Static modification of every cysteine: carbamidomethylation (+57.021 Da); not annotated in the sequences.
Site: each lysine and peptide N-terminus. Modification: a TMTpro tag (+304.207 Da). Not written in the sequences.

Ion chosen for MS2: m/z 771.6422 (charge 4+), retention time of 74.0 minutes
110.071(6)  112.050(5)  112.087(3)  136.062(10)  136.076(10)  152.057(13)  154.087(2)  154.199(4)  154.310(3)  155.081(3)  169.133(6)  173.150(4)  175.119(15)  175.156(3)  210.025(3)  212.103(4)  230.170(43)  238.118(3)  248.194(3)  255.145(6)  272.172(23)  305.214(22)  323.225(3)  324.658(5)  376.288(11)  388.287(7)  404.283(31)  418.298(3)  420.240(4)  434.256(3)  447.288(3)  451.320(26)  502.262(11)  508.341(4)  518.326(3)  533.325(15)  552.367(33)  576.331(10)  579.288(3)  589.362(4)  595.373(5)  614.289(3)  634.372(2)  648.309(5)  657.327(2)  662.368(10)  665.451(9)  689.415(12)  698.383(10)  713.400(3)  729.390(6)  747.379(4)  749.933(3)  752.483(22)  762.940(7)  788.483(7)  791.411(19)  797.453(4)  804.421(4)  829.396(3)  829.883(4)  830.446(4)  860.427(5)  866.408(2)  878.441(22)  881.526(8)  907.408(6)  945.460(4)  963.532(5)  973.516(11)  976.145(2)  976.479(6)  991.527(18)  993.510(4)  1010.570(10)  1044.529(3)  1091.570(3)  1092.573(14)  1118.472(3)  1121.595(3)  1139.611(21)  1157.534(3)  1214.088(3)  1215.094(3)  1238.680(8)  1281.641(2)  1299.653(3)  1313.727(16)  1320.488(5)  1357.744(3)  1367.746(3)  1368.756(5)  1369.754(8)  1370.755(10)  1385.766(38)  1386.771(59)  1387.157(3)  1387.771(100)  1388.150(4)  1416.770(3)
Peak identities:
* 112.087 = Imm-R-17
* 175.119 = y1
* 255.145 = y2-17
* 272.172 = y2
* 305.214 = intact tag
* 418.298 = b1
* 502.262 = y4
* 657.327 = y12^2
* 713.400 = b7^2
* 829.883 = y15^2
* 1157.534 = y11
Proposed sequence: LKAEEMDTEDRPEASGVDTEPR (confidence 0.90)
Modifications: only the fixed ones
Calculated monoisotopic mass: 3082.5374 Da
Share of listed intensity explained: 10%
Cleavages seen: 7 of 21
From protein: EH domain-binding protein 1-like protein 1 (EHBP1L1, Q8N3D4)
Precursor neutral mass: 3082.540 Da
Likely interfering peptide: VEEESITK/2 at m/z 771.95, with y1 451.320, b2 533.325, y2 552.367, b3 662.368, y3 665.451, y4 752.483, b4 791.411, b5 878.441, y5 881.526, b6 991.527, y6 1010.570, b7 1092.573, y7 1139.611

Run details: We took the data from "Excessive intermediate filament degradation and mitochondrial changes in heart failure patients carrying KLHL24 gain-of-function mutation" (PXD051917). Organism of origin: Homo sapiens. The proteins had been digested by trypsin. Mass spectrometer Orbitrap Exploris 480, fragmentation HCD.